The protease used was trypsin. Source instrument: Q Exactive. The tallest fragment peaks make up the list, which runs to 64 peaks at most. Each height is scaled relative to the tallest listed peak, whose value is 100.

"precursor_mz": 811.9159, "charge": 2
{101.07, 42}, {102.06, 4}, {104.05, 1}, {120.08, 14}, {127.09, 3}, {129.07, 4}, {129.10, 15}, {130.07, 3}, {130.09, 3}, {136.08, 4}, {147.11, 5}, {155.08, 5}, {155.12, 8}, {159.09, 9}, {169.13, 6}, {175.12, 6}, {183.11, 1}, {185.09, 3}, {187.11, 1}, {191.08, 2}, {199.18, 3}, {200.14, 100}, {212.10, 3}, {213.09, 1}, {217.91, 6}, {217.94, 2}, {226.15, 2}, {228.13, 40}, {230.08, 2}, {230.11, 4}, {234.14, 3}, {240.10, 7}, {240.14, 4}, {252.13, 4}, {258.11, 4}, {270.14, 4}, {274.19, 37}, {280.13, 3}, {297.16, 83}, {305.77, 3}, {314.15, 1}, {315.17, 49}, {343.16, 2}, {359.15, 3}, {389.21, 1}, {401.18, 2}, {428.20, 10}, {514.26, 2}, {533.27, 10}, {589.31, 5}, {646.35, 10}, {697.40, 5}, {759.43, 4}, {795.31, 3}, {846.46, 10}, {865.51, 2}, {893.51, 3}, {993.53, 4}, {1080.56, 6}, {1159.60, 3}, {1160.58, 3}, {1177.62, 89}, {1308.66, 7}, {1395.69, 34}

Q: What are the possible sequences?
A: (cam)-AVSMPSFSILGSDVR - good

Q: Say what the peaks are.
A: 101.07 a_1, 104.05 imm(M), 120.08 imm(F), 129.07 b_1, 175.12 y_1, 185.09 int(PS), 187.11 int(VS), 200.14 a_2, 228.13 b_2, 274.19 y_2, 297.16 b_3-H2O, 315.17 b_3, 389.21 y_3, 428.20 b_4-H2O, 533.27 y_5, 589.31 y_11^2, 646.35 y_6, 759.43 y_7, 846.46 y_8, 993.53 y_9, 1080.56 y_10, 1159.60 y_11-H2O, 1160.58 y_11-NH3, 1177.62 y_11, 1308.66 y_12, 1395.69 y_13

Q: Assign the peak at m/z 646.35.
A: Peak m/z 646.35 -> y_6: the last 6 residues (LGSDVR), charge 1+.

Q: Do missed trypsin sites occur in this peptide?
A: There are none.

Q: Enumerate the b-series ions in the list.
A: b1, b2 and b3.

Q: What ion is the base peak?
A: Assignment for m/z 200.14: a_2, i.e. the first 2 residues (AV), charge 1+, minus CO.